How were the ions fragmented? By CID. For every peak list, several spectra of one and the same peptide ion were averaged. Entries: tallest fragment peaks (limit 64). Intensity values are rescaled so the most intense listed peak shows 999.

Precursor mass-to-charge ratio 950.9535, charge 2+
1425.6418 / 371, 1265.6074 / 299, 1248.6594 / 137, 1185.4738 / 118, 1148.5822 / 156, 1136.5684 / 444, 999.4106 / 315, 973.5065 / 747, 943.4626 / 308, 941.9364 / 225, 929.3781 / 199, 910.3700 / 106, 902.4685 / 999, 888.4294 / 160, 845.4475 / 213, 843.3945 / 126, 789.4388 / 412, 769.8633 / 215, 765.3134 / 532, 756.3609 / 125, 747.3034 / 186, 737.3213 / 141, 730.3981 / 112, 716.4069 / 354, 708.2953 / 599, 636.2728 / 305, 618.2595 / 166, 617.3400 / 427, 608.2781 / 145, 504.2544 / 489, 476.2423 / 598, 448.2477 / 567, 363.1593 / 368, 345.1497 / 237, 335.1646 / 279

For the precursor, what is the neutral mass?
Taking the proton mass 1.00728 off the m/z and then multiplying by 2 gives 1899.892 Da.

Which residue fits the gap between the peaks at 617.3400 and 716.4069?
gap=99.0669; residue=valine (V); residue mass=99.0684

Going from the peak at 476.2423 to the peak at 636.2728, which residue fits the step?
A gap of 160.0305 fits cysteine (C) with carbamidomethylation, residue mass 160.0306.

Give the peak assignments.
y4 = 504.2544, y5 = 617.3400, y6 = 716.4069, y7 = 845.4475, y8 = 902.4685, y9 = 973.5065, y10 = 1136.5684, y11 = 1265.6074, y12 = 1425.6418, y13(2+) = 769.8633, y14(2+) = 843.3945, b4 = 363.1593, b5 = 476.2423, b6 = 636.2728, b7 = 765.3134, b9 = 999.4106, b11 = 1185.4738, b4-18 = 345.1497, b6-18 = 618.2595, b7-18 = 747.3034, b8-18 = 910.3700, a4 = 335.1646, a5 = 448.2477, a6 = 608.2781, a7 = 737.3213, parent-18(2+) = 941.9364

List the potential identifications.
AGSFIC[+57.0215]EYAGEVIDELK
Confidence: high, 99%

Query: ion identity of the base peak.
m/z 902.4685 is assigned as y8, that is, the last 8 residues (GEVIDELK), charge 1+.

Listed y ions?
y4, y5, y6, y7, y8, y9, y10, y11, y12, y13 and y14.

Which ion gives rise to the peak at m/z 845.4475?
m/z 845.4475 is due to y7, that is, the last 7 residues (EVIDELK), charge 1+.

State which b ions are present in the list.
b4, b5, b6, b7, b9 and b11.